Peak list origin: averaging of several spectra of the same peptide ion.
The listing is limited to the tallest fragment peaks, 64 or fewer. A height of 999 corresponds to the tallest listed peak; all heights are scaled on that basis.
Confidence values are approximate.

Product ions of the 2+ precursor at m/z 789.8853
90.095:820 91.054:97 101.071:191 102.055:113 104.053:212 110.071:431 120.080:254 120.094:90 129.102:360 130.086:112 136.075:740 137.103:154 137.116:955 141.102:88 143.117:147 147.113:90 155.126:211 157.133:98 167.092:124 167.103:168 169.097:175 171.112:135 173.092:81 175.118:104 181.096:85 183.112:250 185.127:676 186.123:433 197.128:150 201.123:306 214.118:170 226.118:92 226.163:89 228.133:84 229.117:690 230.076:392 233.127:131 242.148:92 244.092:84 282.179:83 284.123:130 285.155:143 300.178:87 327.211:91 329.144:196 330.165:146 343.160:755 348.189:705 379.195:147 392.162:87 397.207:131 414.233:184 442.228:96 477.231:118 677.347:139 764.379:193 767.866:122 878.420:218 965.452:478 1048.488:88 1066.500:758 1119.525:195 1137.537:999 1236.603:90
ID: LDNVATSNSSIEYR[+10.0083]
Certainty: confident, 99%
PTMs: a heavy SILAC label on R14; Molecular formula: C59[13C]6H105N15[15N]4O26; Calculated mass: 1577.7561 Da; Taxon: Escherichia coli
Annotation:
imm E 102.055
imm Y 136.075
internal VA-CO 143.117
internal VA 171.112
internal AT 173.092
y1 185.127
internal NV-CO 186.123
a2 201.123
internal NV 214.118
b2 229.117
internal DN 230.076
internal NVA 285.155
internal DNV 329.144
internal SIE 330.165
b3 343.160
y2 348.189
a4 414.233
b4 442.228
y3 477.231
y5 677.347
y6 764.379
y7 878.420
y8 965.452
y9-H2O 1048.488
y9 1066.500
y10-H2O 1119.525
y10 1137.537
y11 1236.603

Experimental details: The biological material was derived from Escherichia coli. Fragmentation was done with HCD.